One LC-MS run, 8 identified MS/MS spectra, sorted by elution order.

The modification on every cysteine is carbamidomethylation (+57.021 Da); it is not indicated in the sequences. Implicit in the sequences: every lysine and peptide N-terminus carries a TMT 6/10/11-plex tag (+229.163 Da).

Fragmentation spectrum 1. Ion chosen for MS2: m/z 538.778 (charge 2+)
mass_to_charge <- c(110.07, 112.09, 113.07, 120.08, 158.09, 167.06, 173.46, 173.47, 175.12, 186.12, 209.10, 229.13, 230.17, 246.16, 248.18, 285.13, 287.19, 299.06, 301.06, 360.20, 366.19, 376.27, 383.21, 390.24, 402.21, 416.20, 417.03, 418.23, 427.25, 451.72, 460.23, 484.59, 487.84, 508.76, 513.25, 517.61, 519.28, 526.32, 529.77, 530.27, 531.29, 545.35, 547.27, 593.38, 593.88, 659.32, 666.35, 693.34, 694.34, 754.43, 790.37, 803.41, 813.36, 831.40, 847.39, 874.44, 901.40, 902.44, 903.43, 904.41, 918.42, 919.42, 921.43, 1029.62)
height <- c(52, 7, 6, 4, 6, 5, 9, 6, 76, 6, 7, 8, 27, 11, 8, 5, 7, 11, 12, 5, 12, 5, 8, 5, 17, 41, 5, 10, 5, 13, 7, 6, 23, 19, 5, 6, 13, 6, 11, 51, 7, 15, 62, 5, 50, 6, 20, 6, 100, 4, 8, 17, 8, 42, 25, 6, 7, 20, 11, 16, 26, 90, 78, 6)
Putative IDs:
#1 GMEFHAR (high, 99%)
PTMs: only the fixed ones
Theoretical neutral mass: 1075.5436 Da
Cleavages seen: 6 of 6
Fragment annotation: {"694.34": "b4", "175.12": "y1", "547.27": "b3", "110.07": "imm H", "530.27": "parent-NH3²⁺", "831.40": "b5", "416.20": "b5²⁺", "230.17": "whole tag", "666.35": "a4", "902.44": "b6", "803.41": "a5", "519.28": "a3", "451.72": "b6²⁺", "366.19": "y3-NH3", "246.16": "y2", "529.77": "parent-H2O²⁺", "418.23": "b2", "790.37": "y6", "229.13": "y2-NH3", "383.21": "y3", "112.09": "imm R-NH3", "209.10": "HA internal", "287.19": "b1", "158.09": "y1-NH3", "659.32": "y5", "874.44": "a6", "513.25": "y4-NH3", "390.24": "a2", "285.13": "FH internal", "120.08": "imm F"}

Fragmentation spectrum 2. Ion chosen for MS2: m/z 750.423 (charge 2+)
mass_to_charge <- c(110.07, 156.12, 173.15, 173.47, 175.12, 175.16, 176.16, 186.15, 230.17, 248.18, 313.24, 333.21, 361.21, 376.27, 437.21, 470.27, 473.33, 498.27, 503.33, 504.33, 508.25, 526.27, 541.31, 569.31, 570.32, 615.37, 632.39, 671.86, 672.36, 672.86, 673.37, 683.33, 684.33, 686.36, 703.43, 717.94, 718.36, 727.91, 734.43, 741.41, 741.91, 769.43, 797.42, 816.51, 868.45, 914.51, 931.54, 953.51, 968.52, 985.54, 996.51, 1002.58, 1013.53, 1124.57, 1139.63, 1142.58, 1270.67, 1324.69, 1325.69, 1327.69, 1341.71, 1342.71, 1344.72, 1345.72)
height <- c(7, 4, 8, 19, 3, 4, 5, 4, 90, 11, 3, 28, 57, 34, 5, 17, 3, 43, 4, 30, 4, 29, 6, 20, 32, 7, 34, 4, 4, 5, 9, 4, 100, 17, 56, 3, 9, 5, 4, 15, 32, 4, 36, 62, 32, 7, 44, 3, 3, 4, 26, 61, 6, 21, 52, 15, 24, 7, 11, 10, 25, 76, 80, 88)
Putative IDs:
#1 MHADIAQQK (high, 99%)
PTMs: only the fixed ones
Theoretical neutral mass: 1498.8332 Da
Cleavages seen: 8 of 8
Fragment annotation: {"684.33": "b4", "230.17": "whole tag", "816.51": "y5", "1002.58": "y7", "361.21": "b1", "703.43": "y4", "1139.63": "y8", "931.54": "y6", "498.27": "b2", "797.42": "b5", "376.27": "y1", "632.39": "y3", "868.45": "b6", "741.91": "parent-NH3²⁺", "570.32": "y8²⁺", "504.33": "y2", "333.21": "a1", "996.51": "b7", "1124.57": "b8", "569.31": "b3", "470.27": "a2", "741.41": "parent-H2O²⁺", "110.07": "imm H", "615.37": "y3-NH3", "914.51": "y6-NH3", "541.31": "a3", "437.21": "HADI internal", "968.52": "a7"}

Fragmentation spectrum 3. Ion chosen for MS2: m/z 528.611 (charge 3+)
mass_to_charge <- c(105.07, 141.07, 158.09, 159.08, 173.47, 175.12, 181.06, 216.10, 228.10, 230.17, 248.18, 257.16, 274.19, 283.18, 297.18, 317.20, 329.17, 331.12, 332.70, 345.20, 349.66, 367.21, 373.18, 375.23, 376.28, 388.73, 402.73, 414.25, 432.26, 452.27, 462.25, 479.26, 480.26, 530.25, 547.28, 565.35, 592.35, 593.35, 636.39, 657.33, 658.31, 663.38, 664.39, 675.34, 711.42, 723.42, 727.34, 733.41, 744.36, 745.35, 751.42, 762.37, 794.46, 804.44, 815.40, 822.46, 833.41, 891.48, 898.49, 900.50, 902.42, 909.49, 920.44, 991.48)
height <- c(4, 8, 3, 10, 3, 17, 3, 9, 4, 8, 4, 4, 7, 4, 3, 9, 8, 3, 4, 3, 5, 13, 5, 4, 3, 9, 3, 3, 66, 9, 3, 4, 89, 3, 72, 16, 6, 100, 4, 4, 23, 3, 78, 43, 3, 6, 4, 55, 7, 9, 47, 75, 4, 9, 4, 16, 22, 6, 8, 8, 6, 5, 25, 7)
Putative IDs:
#1 SYIASASQDGTVR (high, 99%)
PTMs: only the fixed ones
Theoretical neutral mass: 1582.8154 Da
Cleavages seen: 12 of 12
Fragment annotation: {"593.35": "b3", "480.26": "b2", "664.39": "b4", "762.37": "y7", "547.28": "y5", "432.26": "y4", "733.41": "b5-H2O", "751.42": "b5", "675.34": "y6", "920.44": "y9", "658.31": "y6-NH3", "833.41": "y8", "175.12": "y1", "565.35": "a3", "822.46": "b6", "159.08": "AS internal", "216.10": "SQ internal", "804.44": "b6-H2O", "317.20": "b1", "452.27": "a2", "745.35": "y7-NH3", "230.17": "whole tag", "141.07": "AS-H2O internal", "329.17": "y6-H2O²⁺", "991.48": "y10", "744.36": "y7-H2O", "274.19": "y2", "902.42": "y9-H2O", "891.48": "b7-H2O", "723.42": "a5", "373.18": "y7-NH3²⁺", "909.49": "b7", "657.33": "y6-H2O", "794.46": "a6", "375.23": "y3", "815.40": "y8-H2O", "636.39": "a4", "257.16": "y2-NH3", "462.25": "b2-H2O", "331.12": "SQD internal", "414.25": "y4-H2O", "530.25": "y5-NH3", "158.09": "y1-NH3"}

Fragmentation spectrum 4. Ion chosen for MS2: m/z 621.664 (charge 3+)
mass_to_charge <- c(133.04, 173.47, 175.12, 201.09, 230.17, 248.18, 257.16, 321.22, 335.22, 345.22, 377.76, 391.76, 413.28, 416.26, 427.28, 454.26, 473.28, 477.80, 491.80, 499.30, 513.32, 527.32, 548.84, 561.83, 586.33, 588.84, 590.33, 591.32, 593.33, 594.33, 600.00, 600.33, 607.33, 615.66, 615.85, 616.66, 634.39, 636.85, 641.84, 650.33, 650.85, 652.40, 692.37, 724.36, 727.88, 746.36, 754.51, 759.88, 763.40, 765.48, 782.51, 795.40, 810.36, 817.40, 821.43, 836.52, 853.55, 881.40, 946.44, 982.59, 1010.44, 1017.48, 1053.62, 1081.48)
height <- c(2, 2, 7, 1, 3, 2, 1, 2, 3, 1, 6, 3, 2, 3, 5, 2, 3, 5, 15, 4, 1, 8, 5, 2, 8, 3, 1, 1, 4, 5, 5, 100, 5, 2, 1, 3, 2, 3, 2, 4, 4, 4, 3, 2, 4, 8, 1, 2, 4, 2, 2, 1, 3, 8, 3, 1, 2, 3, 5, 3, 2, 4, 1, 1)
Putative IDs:
#1 RPVSIAEACSM(+15.99)AAVR (high, 99%)
PTMs: oxidation on M11
Theoretical neutral mass: 1861.9705 Da
Cleavages seen: 11 of 14
Fragment annotation: {"600.33": "parent-CH4SO³⁺", "491.80": "b7²⁺", "586.33": "y6-CH4SO", "817.40": "y8-CH4SO", "746.36": "y7-CH4SO", "527.32": "b8²⁺", "175.12": "y1", "427.28": "b6²⁺", "607.33": "b9²⁺", "946.44": "y9-CH4SO", "650.85": "b10²⁺", "652.40": "b4-NH3", "650.33": "y6", "499.30": "y5-CH4SO", "1017.48": "y10-CH4SO", "335.22": "b4²⁺", "416.26": "y4", "810.36": "y7", "881.40": "y8", "982.59": "b7", "391.76": "b5²⁺", "230.17": "whole tag", "765.48": "b5-NH3", "724.36": "b11²⁺", "615.66": "parent-H2O³⁺", "641.84": "b10-H2O²⁺", "853.55": "b6", "759.88": "b12²⁺", "782.51": "b5", "133.04": "imm C(cam)", "1010.44": "y9", "345.22": "y3", "1053.62": "b8", "754.51": "a5", "836.52": "b6-NH3", "795.40": "b13²⁺", "1081.48": "y10", "257.16": "y2-NH3"}

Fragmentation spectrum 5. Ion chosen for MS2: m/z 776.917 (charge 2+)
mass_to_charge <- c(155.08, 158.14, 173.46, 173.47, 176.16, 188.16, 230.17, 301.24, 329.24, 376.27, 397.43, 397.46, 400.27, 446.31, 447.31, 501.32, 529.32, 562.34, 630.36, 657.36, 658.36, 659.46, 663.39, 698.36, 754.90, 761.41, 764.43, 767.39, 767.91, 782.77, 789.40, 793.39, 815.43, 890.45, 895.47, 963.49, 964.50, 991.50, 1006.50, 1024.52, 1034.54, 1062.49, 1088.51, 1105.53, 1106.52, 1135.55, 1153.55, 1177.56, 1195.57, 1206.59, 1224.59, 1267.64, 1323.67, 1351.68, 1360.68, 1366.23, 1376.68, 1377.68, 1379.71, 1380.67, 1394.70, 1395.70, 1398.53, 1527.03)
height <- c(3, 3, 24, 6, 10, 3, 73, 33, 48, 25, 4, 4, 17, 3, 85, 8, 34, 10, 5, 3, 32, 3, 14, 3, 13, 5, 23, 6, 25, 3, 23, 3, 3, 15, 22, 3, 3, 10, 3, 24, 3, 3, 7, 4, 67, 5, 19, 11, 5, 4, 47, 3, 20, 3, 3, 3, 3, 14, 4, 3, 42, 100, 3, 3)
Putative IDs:
#1 VAEEMTTDAK (high, 99%)
PTMs: only the fixed ones
Theoretical neutral mass: 1551.8220 Da
Cleavages seen: 9 of 9
Fragment annotation: {"447.31": "y2", "230.17": "whole tag", "1106.52": "b8", "329.24": "b1", "1224.59": "y9", "529.32": "b3", "301.24": "a1", "658.36": "b4", "376.27": "y1", "767.91": "parent-H2O²⁺", "1024.52": "y7", "764.43": "y5", "789.40": "b5", "895.47": "y6", "1153.55": "y8", "400.27": "b2", "890.45": "b6", "663.39": "y4", "1177.56": "b9", "991.50": "b7", "562.34": "y3", "501.32": "a3", "1088.51": "b8-H2O", "1135.55": "y8-H2O", "761.41": "a5", "630.36": "a4", "1206.59": "y9-H2O", "1006.50": "y7-H2O"}

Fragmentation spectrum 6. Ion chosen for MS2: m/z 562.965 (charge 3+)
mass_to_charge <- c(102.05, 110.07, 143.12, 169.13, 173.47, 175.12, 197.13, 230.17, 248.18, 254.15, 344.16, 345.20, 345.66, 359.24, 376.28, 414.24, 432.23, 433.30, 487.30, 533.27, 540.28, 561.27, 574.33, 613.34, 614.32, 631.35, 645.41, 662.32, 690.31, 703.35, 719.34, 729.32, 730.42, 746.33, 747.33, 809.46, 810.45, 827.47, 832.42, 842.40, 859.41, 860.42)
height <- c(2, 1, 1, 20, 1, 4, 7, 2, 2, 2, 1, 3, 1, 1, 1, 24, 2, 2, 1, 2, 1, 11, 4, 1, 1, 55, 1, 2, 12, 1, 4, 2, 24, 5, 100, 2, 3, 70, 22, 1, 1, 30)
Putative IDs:
#1 DSEEGIPVGSQALR (high, 99%)
PTMs: only the fixed ones
Theoretical neutral mass: 1685.8787 Da
Cleavages seen: 12 of 13
Fragment annotation: {"747.33": "b5", "827.47": "y8", "631.35": "y6", "860.42": "b6", "414.24": "y8²⁺", "730.42": "y7", "832.42": "a6", "169.13": "PV-CO internal", "690.31": "b4", "561.27": "b3", "197.13": "PV internal", "574.33": "y5", "719.34": "a5", "175.12": "y1", "810.45": "y8-NH3", "345.20": "b1", "662.32": "a4", "230.17": "whole tag", "432.23": "b2", "102.05": "imm E", "254.15": "PVG internal", "809.46": "y8-H2O", "729.32": "b5-H2O", "533.27": "a3", "359.24": "y3", "487.30": "y4", "540.28": "PVGSQA internal", "614.32": "y6-NH3", "344.16": "GSQA internal", "842.40": "b6-H2O", "613.34": "y6-H2O"}

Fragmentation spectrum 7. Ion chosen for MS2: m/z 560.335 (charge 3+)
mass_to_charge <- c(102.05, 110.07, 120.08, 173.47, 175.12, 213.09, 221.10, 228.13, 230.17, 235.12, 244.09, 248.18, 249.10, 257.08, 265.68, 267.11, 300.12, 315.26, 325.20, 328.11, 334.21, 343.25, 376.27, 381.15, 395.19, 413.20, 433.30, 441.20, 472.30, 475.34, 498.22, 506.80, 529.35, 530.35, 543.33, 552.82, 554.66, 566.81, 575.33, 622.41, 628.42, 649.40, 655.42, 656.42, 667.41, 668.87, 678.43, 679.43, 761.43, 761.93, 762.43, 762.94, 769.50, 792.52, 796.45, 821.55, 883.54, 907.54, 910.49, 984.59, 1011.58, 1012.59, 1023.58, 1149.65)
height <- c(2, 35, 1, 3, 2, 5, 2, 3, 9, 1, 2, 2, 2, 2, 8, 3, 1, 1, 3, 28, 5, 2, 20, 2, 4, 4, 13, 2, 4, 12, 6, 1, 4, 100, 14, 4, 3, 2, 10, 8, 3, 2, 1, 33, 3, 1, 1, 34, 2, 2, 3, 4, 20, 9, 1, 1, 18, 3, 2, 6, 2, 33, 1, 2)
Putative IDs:
#1 IEAIINEHPGK (high, 99%)
PTMs: only the fixed ones
Theoretical neutral mass: 1677.9820 Da
Cleavages seen: 10 of 10
Fragment annotation: {"530.35": "y3", "110.07": "imm H", "656.42": "b4", "1012.59": "b7", "769.50": "b5", "376.27": "y1", "883.54": "b6", "543.33": "b3", "433.30": "y2", "575.33": "b8²⁺", "230.17": "whole tag", "265.68": "y3²⁺", "984.59": "a7", "334.21": "y4²⁺", "472.30": "b2", "228.13": "IN internal", "628.42": "a4", "267.11": "EH internal", "554.66": "parent-NH3³⁺", "667.41": "y4", "343.25": "b1", "910.49": "y6", "649.40": "y4-H2O", "566.81": "b8-NH3²⁺", "1149.65": "b8", "249.10": "EH-H2O internal", "244.09": "NE internal", "381.15": "NEH internal", "102.05": "imm E", "235.12": "HP internal", "315.26": "a1", "796.45": "y5", "668.87": "y10²⁺", "1023.58": "y7"}

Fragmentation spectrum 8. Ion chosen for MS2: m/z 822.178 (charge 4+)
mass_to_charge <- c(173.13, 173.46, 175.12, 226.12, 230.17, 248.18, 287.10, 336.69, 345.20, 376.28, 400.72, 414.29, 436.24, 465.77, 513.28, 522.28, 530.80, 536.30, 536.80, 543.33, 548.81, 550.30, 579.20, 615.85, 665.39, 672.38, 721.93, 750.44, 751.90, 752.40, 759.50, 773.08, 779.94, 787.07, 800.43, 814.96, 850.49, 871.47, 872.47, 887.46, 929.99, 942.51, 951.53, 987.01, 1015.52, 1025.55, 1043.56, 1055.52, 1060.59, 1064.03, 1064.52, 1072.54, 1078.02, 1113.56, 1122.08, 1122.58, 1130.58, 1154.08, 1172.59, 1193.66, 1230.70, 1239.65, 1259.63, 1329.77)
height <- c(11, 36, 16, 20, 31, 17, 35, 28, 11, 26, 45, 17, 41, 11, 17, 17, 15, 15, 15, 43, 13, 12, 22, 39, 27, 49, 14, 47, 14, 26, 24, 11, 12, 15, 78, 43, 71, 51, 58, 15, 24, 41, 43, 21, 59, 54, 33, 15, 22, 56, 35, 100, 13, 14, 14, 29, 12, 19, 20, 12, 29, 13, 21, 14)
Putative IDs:
#1 LAEEQAATVNGNDDEGLVGIGEDNKLR (high, 99%)
PTMs: only the fixed ones
Theoretical neutral mass: 3284.6890 Da
Cleavages seen: 20 of 26
Fragment annotation: {"1072.54": "y18²⁺", "800.43": "b5", "1015.52": "y17²⁺", "872.47": "y14²⁺", "1064.03": "y18-NH3²⁺", "1025.55": "b8-H2O", "871.47": "b6", "672.38": "b4", "750.44": "y12²⁺", "814.96": "y13²⁺", "543.33": "b3", "942.51": "b7", "615.85": "y9²⁺", "287.10": "GND internal", "1043.56": "b8", "230.17": "whole tag", "1230.70": "y9", "1122.58": "y19²⁺ iso1", "665.39": "y10²⁺", "759.50": "y4", "929.99": "y15²⁺", "1060.59": "y7", "987.01": "y16²⁺", "1172.59": "y20²⁺", "414.29": "b2", "522.28": "y7-NH3²⁺", "175.12": "y1", "530.80": "y7²⁺", "1122.08": "y19²⁺", "1113.56": "y19-NH3²⁺", "1329.77": "y10", "721.93": "y11²⁺", "1239.65": "b10-NH3"}

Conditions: Material from Thermochaetoides thermophila was analysed. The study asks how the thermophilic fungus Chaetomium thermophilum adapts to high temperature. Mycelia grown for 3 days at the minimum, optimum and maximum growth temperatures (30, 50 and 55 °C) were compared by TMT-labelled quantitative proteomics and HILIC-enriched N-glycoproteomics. The protease used was trypsin. Recorded with HCD fragmentation (instrument: Q Exactive Plus).